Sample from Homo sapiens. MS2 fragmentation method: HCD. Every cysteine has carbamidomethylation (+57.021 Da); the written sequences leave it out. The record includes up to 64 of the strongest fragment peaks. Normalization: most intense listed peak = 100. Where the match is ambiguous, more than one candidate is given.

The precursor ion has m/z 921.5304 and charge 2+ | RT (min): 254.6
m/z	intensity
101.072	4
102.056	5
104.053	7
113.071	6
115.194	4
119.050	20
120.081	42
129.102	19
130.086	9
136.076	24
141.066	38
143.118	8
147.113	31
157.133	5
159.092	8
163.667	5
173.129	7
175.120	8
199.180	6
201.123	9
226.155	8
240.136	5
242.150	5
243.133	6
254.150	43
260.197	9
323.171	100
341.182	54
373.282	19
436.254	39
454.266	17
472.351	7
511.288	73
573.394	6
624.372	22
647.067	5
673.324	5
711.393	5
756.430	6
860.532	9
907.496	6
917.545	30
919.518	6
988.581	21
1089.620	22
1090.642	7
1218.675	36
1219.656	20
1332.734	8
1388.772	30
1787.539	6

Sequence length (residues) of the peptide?
Number of residues: 18.

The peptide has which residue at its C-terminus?
K (lysine).

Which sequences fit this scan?
- [+43.0058]-PLSLGIETAGGVMTVLIK	very high

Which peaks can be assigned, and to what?
| m/z | ion |
|---|---|
| 102.06 | imm(E) |
| 104.05 | imm(M) |
| 113.07 | a1 |
| 129.10 | y1-H2O |
| 130.09 | y1-NH3 |
| 141.07 | b1 |
| 147.11 | y1 |
| 173.13 | LS-CO internal |
| 201.12 | LS internal |
| 226.16 | a2 |
| 243.13 | IE internal |
| 254.15 | b2 |
| 260.20 | y2 |
| 323.17 | b3-H2O |
| 341.18 | b3 |
| 373.28 | y3 |
| 436.25 | b4-H2O |
| 454.27 | b4 |
| 472.35 | y4 |
| 511.29 | b5 |
| 573.39 | y5 |
| 624.37 | b6 |
| 860.53 | y8 |
| 907.50 | b9-H2O |
| 917.55 | y9 |
| 988.58 | y10 |
| 1089.62 | y11 |
| 1218.68 | y12 |
| 1388.77 | y14 |

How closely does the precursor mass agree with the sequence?
Error +7.1 ppm vs. calculated m/z 921.5239.

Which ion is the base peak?
You are looking at b3-H2O at m/z 323.171, which corresponds to the first 3 residues (PLS), charge 1+ after loss of water.

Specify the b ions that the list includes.
b1, b2, b3, b4, b5 and b6.

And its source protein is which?
Heat shock cognate 71 kDa protein (HSPA8, P11142), residues 398 to 415.